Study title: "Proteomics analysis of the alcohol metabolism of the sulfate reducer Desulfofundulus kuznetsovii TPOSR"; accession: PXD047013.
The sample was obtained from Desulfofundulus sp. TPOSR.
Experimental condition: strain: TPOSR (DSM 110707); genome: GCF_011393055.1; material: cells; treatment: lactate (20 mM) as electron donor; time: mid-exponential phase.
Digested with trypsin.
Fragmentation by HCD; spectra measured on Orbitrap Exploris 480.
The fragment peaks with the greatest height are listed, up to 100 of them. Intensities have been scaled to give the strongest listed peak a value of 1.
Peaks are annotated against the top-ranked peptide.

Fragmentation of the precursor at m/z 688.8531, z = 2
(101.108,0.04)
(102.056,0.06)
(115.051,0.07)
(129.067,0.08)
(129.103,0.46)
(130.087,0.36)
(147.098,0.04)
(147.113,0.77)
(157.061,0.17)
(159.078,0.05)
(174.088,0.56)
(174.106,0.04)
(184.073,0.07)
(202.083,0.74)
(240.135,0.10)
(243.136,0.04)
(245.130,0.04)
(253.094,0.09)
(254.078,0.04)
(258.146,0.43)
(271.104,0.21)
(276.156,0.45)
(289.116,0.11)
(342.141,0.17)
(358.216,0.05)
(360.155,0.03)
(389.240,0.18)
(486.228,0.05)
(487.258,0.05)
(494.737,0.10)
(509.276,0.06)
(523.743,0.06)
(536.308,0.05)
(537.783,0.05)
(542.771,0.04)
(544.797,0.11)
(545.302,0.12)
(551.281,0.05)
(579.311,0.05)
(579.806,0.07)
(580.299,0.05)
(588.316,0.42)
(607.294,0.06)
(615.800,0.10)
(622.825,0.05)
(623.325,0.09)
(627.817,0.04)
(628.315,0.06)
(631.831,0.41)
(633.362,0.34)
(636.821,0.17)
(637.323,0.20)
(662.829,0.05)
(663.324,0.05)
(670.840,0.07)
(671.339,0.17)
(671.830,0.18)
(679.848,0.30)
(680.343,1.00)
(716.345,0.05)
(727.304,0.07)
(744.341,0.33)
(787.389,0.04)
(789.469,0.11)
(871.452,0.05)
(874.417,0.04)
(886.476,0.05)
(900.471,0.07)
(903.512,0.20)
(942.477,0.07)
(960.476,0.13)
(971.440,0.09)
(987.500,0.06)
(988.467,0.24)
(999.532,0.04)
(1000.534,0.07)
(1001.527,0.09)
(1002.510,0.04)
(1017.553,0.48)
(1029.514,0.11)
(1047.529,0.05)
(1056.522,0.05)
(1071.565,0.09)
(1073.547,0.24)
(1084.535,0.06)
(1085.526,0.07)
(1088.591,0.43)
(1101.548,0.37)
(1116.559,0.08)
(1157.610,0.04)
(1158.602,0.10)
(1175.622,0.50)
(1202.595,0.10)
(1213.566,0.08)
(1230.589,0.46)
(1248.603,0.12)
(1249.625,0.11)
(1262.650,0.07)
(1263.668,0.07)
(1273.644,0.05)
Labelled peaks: 147.113 is y1; 276.156 is y2; 389.240 is y3; 536.308 is y4; 633.362 is y5; 789.469 is y6; 903.512 is y7; 1017.553 is y8; 509.276 is y8++; 1088.591 is y9; 544.797 is y9++; 1175.622 is y10; 588.316 is y10++; 1262.650 is y11; 631.831 is y11++; 202.083 is b2; 289.116 is b3; 360.155 is b4; 744.341 is b7; 988.467 is b9; 494.737 is b9++; 1101.548 is b10; 551.281 is b10++; 1230.589 is b11; 615.800 is b11++; 129.103 is y1-H2O; 130.087 is y1-NH3; 258.146 is y2-H2O; 886.476 is y7-NH3; 999.532 is y8-H2O; 1000.534 is y8-NH3; 1071.565 is y9-NH3; 1157.610 is y10-H2O; 1158.602 is y10-NH3; 579.311 is y10-H2O++; 579.806 is y10-NH3++; 622.825 is y11-H2O++; 623.325 is y11-NH3++; 184.073 is b2-H2O; 271.104 is b3-H2O; 342.141 is b4-H2O; 971.440 is b9-NH3; 486.228 is b9-NH3++; 1084.535 is b10-NH3; 542.771 is b10-NH3++; 1213.566 is b11-NH3; 607.294 is b11-NH3++; 174.088 is a2; 716.345 is a7; 1073.547 is a10; 1202.595 is a11; 679.848 is parent-H2O++; 680.343 is parent-NH3++; 159.078 is SA internal; 243.136 is LE internal; 245.130 is PF internal; 358.216 is PFL internal; 487.258 is PFLE internal; 101.108 is immonium K; 102.056 is immonium E; 545.302 is y9++ isotope
Rank 1: NSSANNRPFLEK
Reliability: high, 99%
Modifications: none | Molecular formula: C58H93N19O20 | Calculated monoisotopic mass: 1375.6844 Da | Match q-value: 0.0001 | Protein match: DUF262 domain-containing protein (SAMN02745219_00395, A0A1M6BD35) | Protein positions: 508-519 | Precursor neutral mass: 1375.692 Da | Order taken from the database: none